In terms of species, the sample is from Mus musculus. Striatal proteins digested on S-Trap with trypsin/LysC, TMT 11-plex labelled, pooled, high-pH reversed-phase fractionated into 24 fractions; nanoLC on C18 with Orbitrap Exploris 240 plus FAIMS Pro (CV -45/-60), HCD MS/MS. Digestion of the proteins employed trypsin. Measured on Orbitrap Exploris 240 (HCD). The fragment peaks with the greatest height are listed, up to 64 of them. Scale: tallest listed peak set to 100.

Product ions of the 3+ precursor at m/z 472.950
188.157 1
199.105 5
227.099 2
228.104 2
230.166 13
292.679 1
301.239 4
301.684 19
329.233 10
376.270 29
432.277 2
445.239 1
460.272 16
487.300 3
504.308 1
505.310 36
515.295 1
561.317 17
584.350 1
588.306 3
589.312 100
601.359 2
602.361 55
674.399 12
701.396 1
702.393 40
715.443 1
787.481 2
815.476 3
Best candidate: [TMT6plex]-VMELLPEK[TMT6plex]
Confidence: 0.99
PTMs: a TMT 6/10/11-plex tag on the N-terminus and a TMT 6/10/11-plex tag on K8; Calculated monoisotopic mass: 1415.8464 Da; Bond coverage: 7 of 7; From protein: Rab3 GTPase-activating protein non-catalytic subunit (Rab3gap2, Q8BMG7); Neutral mass: 1415.828 Da
Fragment matches:
- 589.312: b3
- 602.361: y3
- 702.393: b4
- 505.310: y2
- 376.270: y1
- 301.684: y3++
- 561.317: a3
- 460.272: b2
- 230.166: tag ion
- 674.399: a4
- 329.233: b1
- 199.105: internal PE-CO
- 301.239: a1
- 487.300: y2-H2O
- 815.476: b5
- 227.099: internal PE
- 787.481: a5
- 432.277: a2
- 715.443: y4
- 292.679: y3-H2O++
- 584.350: y3-H2O